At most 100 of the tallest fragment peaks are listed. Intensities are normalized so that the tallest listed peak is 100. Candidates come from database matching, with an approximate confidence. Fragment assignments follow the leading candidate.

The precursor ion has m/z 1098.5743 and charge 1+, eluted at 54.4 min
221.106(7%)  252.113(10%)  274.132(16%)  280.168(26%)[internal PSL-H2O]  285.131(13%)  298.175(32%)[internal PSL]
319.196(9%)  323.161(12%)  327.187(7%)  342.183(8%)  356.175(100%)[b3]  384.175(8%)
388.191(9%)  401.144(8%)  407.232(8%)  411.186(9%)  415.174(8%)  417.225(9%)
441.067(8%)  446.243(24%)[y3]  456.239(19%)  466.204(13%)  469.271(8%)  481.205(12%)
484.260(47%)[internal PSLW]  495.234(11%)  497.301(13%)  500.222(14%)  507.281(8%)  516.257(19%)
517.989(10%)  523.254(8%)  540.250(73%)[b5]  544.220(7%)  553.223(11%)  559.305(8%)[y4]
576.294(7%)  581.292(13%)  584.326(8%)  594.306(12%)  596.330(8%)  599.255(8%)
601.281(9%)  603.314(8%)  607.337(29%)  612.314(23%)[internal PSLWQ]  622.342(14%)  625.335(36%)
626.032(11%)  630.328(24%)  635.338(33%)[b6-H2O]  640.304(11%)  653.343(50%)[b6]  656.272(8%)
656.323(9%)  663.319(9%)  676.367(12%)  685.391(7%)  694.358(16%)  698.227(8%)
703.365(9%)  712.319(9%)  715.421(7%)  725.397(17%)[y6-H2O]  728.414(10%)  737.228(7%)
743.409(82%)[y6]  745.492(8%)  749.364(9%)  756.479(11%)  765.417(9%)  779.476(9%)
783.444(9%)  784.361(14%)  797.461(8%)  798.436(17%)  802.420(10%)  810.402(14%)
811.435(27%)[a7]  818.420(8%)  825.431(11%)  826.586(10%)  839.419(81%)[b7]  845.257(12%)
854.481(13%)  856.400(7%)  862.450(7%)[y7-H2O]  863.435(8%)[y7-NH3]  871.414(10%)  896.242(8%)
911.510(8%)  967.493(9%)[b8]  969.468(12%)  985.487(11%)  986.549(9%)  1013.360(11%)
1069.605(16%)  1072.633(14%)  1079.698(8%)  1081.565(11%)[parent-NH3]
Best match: FAHPSLWQL
Reliability: 99%
Modifications: none | Elemental formula: C54H75N13O12 | Theoretical neutral mass: 1097.5658 Da | Cleavages seen: 5 of 8 | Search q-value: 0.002 | Organism: Homo sapiens | Measured neutral mass: 1097.567 Da

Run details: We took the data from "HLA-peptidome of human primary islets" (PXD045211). Sample species: Homo sapiens. Recorded for this sample: material: pancreatic islets; clinical group: non-diabetic donor; treatment: none (untreated); extract: HLA class I-bound peptides (W6/32 immunoprecipitation). Data were acquired on peptides that had not been treated with a protease. The mass spectrometer used for acquisition was timsTOF SCP.